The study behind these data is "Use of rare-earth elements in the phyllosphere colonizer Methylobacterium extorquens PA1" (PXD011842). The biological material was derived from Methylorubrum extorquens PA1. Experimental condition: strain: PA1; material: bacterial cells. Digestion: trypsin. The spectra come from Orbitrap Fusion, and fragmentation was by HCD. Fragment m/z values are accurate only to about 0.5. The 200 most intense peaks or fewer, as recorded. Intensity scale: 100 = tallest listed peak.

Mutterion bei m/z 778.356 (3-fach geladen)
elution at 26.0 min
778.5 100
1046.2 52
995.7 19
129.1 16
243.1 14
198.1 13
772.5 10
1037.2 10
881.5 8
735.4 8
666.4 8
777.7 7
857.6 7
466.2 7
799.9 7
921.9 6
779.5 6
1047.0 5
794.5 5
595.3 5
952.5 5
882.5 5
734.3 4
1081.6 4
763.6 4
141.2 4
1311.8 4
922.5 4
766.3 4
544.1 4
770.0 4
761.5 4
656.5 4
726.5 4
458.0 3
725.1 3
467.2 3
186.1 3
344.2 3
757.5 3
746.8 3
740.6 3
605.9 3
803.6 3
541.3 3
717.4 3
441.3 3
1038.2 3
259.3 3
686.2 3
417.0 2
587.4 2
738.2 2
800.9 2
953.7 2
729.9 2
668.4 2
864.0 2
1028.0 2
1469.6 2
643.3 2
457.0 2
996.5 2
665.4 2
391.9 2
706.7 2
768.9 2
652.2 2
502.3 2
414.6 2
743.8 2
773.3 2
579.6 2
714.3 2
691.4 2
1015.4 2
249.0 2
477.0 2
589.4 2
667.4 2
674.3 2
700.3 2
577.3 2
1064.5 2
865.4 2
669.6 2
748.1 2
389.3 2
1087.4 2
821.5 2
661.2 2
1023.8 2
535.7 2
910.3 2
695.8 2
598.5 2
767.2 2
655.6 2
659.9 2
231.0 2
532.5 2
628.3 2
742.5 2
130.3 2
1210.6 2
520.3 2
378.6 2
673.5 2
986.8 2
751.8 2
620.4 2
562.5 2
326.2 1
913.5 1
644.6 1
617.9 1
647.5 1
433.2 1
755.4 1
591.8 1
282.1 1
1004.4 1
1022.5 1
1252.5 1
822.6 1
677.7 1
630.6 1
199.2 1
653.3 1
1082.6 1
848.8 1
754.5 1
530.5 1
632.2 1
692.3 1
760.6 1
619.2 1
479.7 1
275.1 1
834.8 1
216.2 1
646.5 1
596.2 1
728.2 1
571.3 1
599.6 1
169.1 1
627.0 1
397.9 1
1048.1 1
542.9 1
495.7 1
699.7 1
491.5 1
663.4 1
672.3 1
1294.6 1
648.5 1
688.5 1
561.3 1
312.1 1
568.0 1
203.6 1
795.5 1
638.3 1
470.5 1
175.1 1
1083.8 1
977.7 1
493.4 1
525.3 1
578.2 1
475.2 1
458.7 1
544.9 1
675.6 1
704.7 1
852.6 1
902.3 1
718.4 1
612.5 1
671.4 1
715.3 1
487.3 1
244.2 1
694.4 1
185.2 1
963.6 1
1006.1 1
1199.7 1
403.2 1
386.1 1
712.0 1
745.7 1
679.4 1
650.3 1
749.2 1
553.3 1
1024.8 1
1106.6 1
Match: [+57.0215]-GKTFEDEGTTEEASQAEYRK
Confidence in the match: moderate, 65%
Runners-up: another sequence or form, very weak, 35%
Measured neutral mass: 2332.046 Da
Assignments:
129.1,y1-H2O
243.1,b2
344.2,b3
466.2,y3
595.3,y4
596.2,y4 13C
620.4,b5
666.4,y5
667.4,y5 13C
735.4,b6 or y13²⁺
772.5,p-H2O³⁺
794.5,y6
795.5,y6 13C
799.9,y14²⁺
857.6,y15²⁺
881.5,y7
882.5,y7 13C
921.9,y16²⁺
952.5,y8
953.7,y8 13C
995.7,y17²⁺
1022.5,b9
1037.2,y18-H2O²⁺
1046.2,y18²⁺
1081.6,y9
1082.6,y9 13C
1210.6,y10
1252.5,b11